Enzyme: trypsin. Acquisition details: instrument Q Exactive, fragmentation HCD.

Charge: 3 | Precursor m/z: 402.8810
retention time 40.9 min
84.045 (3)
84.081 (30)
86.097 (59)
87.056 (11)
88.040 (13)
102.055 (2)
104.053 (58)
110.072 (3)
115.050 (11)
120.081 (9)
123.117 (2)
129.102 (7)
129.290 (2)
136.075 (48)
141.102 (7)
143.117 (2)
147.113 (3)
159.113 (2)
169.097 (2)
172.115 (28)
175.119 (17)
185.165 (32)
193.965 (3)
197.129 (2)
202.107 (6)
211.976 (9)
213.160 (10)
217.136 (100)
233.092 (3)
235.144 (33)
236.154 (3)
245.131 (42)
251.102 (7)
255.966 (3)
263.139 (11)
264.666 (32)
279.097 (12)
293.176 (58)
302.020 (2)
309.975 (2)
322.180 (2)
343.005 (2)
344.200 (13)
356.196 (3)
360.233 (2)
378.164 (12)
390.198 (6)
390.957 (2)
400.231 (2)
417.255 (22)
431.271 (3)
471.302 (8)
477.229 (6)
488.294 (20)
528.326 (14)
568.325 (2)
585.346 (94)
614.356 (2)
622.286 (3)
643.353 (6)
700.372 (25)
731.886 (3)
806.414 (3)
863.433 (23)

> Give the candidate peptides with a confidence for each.
MLVYDPAK[GG]R 99%

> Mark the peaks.
86.097 [imm L/I]; 88.040 [imm D]; 104.053 [imm M]; 136.075 [imm Y]; 141.102 [int(PA-CO)]; 169.097 [int(PA)]; 175.119 [y1]; 185.165 [int(LV-CO)]; 213.160 [int(LV)]; 217.136 [a2]; 235.144 [int(VY-CO)]; 245.131 [b2]; 251.102 [int(YD-CO)]; 263.139 [int(VY)]; 279.097 [int(YD)]; 293.176 [y4++]; 344.200 [b3]; 378.164 [int(VYD)]; 400.231 [y2-NH3]; 417.255 [y2]; 488.294 [y3]; 568.325 [y4-NH3]; 585.346 [y4]; 622.286 [b5]; 700.372 [y5]; 863.433 [y6]

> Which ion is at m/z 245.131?
m/z 245.131 is assigned as b2, that is, the first 2 residues (ML), charge 1+.

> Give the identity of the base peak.
The ion observed at m/z 217.136 is a2. It represents the first 2 residues (ML), charge 1+, minus CO.

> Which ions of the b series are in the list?
b2, b3 and b5.